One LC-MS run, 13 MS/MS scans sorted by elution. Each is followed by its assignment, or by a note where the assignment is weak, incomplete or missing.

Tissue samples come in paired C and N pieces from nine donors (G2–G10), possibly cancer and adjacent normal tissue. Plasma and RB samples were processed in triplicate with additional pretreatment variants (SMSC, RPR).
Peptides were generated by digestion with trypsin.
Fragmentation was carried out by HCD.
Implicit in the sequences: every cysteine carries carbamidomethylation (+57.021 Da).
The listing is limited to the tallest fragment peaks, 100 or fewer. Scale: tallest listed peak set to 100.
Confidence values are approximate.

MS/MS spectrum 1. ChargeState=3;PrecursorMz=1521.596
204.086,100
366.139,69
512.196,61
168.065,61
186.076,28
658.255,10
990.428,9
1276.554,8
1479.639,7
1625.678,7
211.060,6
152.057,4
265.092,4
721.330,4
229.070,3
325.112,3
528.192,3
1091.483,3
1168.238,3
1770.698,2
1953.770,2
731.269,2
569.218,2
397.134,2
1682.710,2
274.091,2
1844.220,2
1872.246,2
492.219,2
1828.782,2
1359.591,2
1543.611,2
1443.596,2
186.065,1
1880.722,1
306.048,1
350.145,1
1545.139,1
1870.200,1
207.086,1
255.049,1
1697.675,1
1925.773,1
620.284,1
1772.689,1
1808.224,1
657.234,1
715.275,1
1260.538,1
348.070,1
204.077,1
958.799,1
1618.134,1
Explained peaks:
mz,ion
168.065,oxonium HexNAc-2H2O
186.076,oxonium HexNAc-H2O
204.086,oxonium HexNAc
274.091,oxonium NeuAc-H2O
366.139,oxonium HexHexNAc
492.219,y4
512.196,oxonium HexHexNAcFuc
528.192,oxonium Hex2HexNAc
620.284,y6
657.234,oxonium HexHexNAcNeuAc
721.330,y7
990.428,y10
1091.483,y11
1276.554,Y0
1479.639,Y1
1625.678,Y1+Fuc
1682.710,Y2
1828.782,Y2+Fuc
Match: NATPGDTGAGCQK with an N-glycan of about 3285 Da, composition not settled, taking the precursor as the M+1 isotope peak
How sure: highly likely, 90%

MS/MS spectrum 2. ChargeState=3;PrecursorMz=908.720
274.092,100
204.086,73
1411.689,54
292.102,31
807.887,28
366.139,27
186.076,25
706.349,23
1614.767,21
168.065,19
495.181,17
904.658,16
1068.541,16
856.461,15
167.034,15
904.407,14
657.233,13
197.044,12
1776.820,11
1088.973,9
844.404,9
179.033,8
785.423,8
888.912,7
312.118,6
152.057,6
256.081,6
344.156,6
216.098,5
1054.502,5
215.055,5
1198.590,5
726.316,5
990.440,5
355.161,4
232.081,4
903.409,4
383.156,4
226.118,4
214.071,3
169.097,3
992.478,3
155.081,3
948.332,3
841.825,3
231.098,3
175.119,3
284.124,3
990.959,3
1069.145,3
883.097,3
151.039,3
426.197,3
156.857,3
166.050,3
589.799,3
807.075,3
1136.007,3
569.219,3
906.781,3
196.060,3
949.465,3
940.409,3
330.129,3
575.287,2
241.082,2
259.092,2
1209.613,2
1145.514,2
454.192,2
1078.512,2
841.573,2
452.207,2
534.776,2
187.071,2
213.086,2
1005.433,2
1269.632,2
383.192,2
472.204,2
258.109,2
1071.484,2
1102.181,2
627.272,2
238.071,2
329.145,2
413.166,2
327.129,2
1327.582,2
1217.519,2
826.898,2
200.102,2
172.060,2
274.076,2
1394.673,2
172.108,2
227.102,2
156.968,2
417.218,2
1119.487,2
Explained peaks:
mz,ion
168.065,oxonium HexNAc-2H2O
169.097,internal AP
175.119,y1
186.076,oxonium HexNAc-H2O
187.071,internal DA
204.086,oxonium HexNAc
213.086,internal PD
216.098,b2
226.118,internal QP
274.092,oxonium NeuAc-H2O
284.124,internal PDA
292.102,oxonium NeuAc
327.129,b3-17
344.156,b3
366.139,oxonium HexHexNAc
417.218,y4
534.776,y11^2
575.287,y6
589.799,y12-18^2
627.272,b6
657.233,oxonium HexHexNAcNeuAc
706.349,Y0^2
785.423,y8
807.887,Y1^2
856.461,y9
1068.541,y11
1411.689,Y0
1614.767,Y1
Match: SQQPDAPLGTGANR with O-linked sugar of composition HexNAc2Hex2NeuAc2 (+1312.455 Da); the site is not settled
How sure: highly likely, 90%

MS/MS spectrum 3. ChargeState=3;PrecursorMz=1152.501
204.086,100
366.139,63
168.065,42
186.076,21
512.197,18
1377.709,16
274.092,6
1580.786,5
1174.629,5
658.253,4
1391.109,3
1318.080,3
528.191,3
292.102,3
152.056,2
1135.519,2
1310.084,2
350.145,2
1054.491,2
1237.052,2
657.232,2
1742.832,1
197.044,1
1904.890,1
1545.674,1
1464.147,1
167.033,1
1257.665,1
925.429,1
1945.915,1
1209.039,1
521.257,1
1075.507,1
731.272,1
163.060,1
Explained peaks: -
Match: unknown

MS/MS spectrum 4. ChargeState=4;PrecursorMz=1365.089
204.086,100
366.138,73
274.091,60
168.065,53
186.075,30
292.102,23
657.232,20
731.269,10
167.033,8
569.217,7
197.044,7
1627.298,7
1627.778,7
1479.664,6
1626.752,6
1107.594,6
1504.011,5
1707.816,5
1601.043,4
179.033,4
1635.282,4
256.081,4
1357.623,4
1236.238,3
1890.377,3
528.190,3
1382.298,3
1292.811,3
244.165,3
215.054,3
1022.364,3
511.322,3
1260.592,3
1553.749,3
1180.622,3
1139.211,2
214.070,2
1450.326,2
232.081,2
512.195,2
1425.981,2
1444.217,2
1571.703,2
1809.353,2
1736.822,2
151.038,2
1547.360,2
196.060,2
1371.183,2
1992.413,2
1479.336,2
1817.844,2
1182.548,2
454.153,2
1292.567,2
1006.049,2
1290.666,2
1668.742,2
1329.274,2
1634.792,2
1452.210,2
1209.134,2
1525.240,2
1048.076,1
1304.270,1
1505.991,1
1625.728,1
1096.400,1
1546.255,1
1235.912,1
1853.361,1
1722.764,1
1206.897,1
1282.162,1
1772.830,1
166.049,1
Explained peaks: -
Match: not identified

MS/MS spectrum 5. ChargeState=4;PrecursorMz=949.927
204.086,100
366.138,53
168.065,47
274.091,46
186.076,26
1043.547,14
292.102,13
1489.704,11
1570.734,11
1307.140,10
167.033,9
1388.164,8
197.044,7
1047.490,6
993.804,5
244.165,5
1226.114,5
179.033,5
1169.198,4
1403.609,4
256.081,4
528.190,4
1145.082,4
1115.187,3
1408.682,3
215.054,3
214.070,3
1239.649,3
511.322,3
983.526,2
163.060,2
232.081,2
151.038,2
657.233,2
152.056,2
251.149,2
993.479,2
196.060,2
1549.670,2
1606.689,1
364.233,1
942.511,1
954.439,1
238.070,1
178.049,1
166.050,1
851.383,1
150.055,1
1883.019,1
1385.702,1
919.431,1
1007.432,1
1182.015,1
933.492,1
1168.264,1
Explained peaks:
mz,ion
168.065,oxonium HexNAc-2H2O
186.076,oxonium HexNAc-H2O
204.086,oxonium HexNAc
244.165,y2
251.149,b2
274.091,oxonium NeuAc-H2O
292.102,oxonium NeuAc
364.233,b3
366.138,oxonium HexHexNAc
511.322,y5
528.190,oxonium Hex2HexNAc
657.233,oxonium HexHexNAcNeuAc
1043.547,Y1^2
1145.082,Y2^2
1226.114,Y3^2
1307.140,Y4^2
1388.164,Y5^2
1883.019,Y0
Match: LHINHNN[Glycan:HexNAc4Hex5NeuAc1]LTESVGPLPK
How sure: highly likely, 90%

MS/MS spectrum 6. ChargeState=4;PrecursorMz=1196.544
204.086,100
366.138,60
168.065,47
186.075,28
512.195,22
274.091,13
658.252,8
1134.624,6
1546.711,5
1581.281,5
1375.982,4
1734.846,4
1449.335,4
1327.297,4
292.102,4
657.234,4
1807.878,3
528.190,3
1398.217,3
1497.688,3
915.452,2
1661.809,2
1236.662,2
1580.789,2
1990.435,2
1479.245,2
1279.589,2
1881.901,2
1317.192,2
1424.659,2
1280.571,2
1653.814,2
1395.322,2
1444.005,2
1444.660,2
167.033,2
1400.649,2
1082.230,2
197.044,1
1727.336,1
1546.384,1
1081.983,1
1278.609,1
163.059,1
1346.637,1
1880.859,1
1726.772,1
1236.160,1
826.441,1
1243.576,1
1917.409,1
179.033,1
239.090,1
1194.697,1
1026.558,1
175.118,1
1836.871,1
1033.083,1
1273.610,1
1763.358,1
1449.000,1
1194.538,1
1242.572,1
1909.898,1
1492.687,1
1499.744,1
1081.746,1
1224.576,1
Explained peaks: -
Match: unidentified

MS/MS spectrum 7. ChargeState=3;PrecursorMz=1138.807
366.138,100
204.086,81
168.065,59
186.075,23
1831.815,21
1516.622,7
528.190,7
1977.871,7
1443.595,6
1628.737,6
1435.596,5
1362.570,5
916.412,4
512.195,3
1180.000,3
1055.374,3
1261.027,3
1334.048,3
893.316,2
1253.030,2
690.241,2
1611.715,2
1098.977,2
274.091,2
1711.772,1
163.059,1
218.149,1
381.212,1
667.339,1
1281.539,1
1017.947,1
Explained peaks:
mz,ion
168.065,oxonium HexNAc-2H2O
186.075,oxonium HexNAc-H2O
204.086,oxonium HexNAc
218.149,y2
366.138,oxonium HexHexNAc
381.212,y3
528.190,oxonium Hex2HexNAc
667.339,y6
916.412,Y1^2
1017.947,Y2^2
1098.977,Y3^2
1180.000,Y4^2
1261.027,Y5^2
1628.737,Y0
1831.815,Y1
Match: VDLEDFENNTAYAK plus an N-glycan near 1785 Da; its composition is open, taking the precursor as the M+1 isotope peak
How sure: highly likely, 90%

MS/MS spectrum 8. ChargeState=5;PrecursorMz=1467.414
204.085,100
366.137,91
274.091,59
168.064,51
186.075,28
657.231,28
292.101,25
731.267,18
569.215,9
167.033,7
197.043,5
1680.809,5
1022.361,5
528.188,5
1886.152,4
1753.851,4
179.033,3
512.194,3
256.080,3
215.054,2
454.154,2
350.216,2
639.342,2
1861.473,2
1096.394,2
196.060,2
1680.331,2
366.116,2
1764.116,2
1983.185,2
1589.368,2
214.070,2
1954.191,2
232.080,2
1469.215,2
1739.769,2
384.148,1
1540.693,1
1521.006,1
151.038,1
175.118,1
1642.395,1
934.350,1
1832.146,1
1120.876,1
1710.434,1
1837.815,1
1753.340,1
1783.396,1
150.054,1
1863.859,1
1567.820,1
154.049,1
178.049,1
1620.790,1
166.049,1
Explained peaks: -
Match: no reliable match

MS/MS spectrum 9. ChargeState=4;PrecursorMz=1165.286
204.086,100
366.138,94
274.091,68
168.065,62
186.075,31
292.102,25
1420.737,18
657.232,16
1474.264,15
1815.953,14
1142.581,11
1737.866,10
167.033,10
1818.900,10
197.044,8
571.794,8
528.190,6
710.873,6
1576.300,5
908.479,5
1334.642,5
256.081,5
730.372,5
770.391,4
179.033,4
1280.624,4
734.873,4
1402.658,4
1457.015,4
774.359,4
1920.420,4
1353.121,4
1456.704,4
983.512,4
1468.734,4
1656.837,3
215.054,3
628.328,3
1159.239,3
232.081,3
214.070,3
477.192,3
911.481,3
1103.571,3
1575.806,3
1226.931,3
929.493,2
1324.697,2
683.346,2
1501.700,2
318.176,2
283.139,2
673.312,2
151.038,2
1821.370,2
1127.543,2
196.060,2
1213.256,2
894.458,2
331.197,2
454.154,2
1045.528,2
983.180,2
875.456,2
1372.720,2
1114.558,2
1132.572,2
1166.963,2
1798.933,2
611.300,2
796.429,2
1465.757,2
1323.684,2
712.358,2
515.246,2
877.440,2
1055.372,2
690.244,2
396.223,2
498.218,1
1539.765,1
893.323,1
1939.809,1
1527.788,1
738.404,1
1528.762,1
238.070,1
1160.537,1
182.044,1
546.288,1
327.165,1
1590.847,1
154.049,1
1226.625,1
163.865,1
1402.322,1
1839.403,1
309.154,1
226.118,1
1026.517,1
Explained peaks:
mz,ion
168.065,oxonium HexNAc-2H2O
186.075,oxonium HexNAc-H2O
204.086,oxonium HexNAc
226.118,internal PQ
274.091,oxonium NeuAc-H2O
283.139,internal PQG
292.102,oxonium NeuAc
318.176,y3
366.138,oxonium HexHexNAc
396.223,internal IPQG
498.218,b5-17
515.246,b5
528.190,oxonium Hex2HexNAc
546.288,y5
611.300,b6-17
628.328,b6
657.232,oxonium HexHexNAcNeuAc
683.346,y6
710.873,y13^2
796.429,y7
908.479,y17^2
911.481,b9-18
929.493,b9
983.180,Y1^3
983.512,Y1^3 13C
1026.517,y9
1226.625,y11
1323.684,y12
1324.697,b13
1372.720,Y0^2
1420.737,y13
1474.264,Y1^2
1575.806,Y2^2
1576.300,Y2^2 13C
1590.847,y15
1656.837,Y3^2
1737.866,Y4^2
1798.933,y17-17
1815.953,y17
Match: IADTN[Glycan:HexNAc4Hex5NeuAc1]ITSIPQGLPPSLTELHLDGNK
How sure: highly likely, 90%

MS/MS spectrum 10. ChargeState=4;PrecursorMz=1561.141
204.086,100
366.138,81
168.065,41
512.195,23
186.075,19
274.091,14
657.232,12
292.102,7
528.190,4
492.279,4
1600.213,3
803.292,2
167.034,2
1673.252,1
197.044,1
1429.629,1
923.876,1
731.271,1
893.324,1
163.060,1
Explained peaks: -
Match: unidentified

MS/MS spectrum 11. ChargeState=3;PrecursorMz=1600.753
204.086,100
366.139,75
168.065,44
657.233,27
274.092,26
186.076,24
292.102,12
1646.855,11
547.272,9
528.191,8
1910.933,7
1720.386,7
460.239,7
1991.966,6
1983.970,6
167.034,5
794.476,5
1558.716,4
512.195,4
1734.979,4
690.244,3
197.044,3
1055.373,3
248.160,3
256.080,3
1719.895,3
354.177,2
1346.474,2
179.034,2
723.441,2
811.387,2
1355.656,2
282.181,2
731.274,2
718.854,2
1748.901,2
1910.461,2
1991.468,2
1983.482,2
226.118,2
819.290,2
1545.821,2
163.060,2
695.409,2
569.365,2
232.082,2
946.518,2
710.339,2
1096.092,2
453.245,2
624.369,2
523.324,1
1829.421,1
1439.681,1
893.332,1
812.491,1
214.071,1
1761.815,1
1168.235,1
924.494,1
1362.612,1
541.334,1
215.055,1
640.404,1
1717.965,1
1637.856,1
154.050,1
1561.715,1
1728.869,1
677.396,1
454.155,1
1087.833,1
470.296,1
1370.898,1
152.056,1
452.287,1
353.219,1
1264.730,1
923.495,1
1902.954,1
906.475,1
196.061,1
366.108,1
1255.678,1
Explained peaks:
mz,ion
168.065,oxonium HexNAc-2H2O
186.076,oxonium HexNAc-H2O
204.086,oxonium HexNAc
226.118,internal PQ
248.160,y2
274.092,oxonium NeuAc-H2O
282.181,b3-18
292.102,oxonium NeuAc
353.219,internal GVPV
354.177,internal PQQ
366.139,oxonium HexHexNAc
452.287,b5-18
453.245,internal PQQV
460.239,y4
470.296,b5
528.191,oxonium Hex2HexNAc
547.272,y5
569.365,b6
640.404,b7
657.233,oxonium HexHexNAcNeuAc
710.339,y6
718.854,y13-18^2
723.441,b8-18
794.476,b9-18
811.387,y7
812.491,b9
1264.730,b13
1355.656,y12
1646.855,Y1^2
1717.965,b18-17
1734.979,b18
1829.421,Y3^2
1910.461,Y4^2
1991.468,Y5^2
1991.966,Y5^2 13C
Match: VTVLGVATAPQQVLSNGVPVSNFTYSPDTK carrying about 1711 Da of N-glycan of unsettled composition
How sure: highly likely, 90%

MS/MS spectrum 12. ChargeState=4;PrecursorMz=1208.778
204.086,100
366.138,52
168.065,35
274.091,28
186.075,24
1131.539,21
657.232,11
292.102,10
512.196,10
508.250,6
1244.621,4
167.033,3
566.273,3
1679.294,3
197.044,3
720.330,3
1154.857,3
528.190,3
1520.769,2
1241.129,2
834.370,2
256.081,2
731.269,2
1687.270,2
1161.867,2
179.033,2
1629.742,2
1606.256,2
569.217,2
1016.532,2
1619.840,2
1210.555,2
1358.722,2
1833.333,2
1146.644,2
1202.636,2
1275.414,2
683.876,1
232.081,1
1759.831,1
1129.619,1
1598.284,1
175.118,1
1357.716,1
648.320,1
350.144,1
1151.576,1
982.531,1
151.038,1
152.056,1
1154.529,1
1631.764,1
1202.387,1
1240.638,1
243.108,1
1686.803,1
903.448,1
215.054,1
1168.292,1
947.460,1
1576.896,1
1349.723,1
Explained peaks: -
Match: unknown

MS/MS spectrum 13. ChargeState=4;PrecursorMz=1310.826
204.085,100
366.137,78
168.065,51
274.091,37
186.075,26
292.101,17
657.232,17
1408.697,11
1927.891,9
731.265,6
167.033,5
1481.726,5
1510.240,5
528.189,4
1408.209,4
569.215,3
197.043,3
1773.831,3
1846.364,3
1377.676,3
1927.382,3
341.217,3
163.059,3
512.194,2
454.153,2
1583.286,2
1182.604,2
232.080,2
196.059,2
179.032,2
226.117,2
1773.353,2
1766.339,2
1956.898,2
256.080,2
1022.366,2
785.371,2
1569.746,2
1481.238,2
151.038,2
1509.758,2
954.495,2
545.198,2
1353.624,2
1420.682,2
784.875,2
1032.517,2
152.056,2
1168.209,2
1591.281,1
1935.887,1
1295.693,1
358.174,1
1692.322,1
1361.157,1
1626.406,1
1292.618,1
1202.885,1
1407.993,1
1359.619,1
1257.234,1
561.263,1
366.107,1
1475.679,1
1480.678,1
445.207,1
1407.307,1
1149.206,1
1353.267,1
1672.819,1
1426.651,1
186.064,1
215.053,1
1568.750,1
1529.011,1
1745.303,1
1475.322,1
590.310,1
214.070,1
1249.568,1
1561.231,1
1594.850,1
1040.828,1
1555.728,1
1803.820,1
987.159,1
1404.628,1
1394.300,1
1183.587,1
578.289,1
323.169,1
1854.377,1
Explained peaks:
mz,ion
168.065,oxonium HexNAc-2H2O
186.075,oxonium HexNAc-H2O
204.085,oxonium HexNAc
274.091,oxonium NeuAc-H2O
292.101,oxonium NeuAc
341.217,internal NLL
366.137,oxonium HexHexNAc
512.194,oxonium HexHexNAcFuc
528.189,oxonium Hex2HexNAc
561.263,b5
590.310,y5
657.232,oxonium HexHexNAcNeuAc
954.495,y8
1182.604,y10
1295.693,y11
1408.209,Y1^2
1481.238,Y1+Fuc^2
1594.850,y13
Match: AFEN[Glycan:HexNAc6Hex6Fuc1NeuAc1]VTDLQWLILDHNLLENSK
How sure: highly likely, 90%